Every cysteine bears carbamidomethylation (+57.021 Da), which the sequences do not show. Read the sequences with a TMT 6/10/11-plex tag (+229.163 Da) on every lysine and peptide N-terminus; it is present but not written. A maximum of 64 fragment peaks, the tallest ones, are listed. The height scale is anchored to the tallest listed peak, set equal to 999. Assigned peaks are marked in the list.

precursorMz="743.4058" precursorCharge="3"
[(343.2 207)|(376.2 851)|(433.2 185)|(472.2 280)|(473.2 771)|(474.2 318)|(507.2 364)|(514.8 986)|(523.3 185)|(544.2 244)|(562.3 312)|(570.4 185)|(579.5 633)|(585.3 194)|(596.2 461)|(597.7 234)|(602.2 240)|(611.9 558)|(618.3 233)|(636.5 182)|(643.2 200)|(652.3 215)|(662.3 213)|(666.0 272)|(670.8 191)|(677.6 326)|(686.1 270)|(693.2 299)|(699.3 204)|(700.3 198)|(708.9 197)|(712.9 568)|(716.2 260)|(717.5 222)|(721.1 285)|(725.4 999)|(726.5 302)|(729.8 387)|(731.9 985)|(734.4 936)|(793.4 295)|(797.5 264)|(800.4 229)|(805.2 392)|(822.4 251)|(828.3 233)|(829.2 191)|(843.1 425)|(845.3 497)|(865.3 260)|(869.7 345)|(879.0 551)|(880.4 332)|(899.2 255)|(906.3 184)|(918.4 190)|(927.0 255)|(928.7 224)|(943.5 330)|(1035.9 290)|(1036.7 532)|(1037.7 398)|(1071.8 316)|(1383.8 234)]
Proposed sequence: none found
Precursor neutral mass: 2227.196 Da

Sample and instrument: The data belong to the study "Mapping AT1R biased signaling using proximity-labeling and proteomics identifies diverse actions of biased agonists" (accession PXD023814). The sample was taken from Homo sapiens. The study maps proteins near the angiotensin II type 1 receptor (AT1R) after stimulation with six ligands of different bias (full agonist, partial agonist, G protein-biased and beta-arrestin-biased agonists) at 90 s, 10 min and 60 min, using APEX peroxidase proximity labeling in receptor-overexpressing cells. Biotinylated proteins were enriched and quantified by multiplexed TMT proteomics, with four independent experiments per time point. Sample details: material: cells (streptavidin-enriched proximity-labeled proteins); genotype: doxycycline-inducible AT1R-APEX overexpression; extract: biotin-streptavidin enrichment; method: TMT multiplexed labeling, Orbitrap. Digest: trypsin. Frag. method: CID. Expect fragment mass errors of up to 0.5 m/z.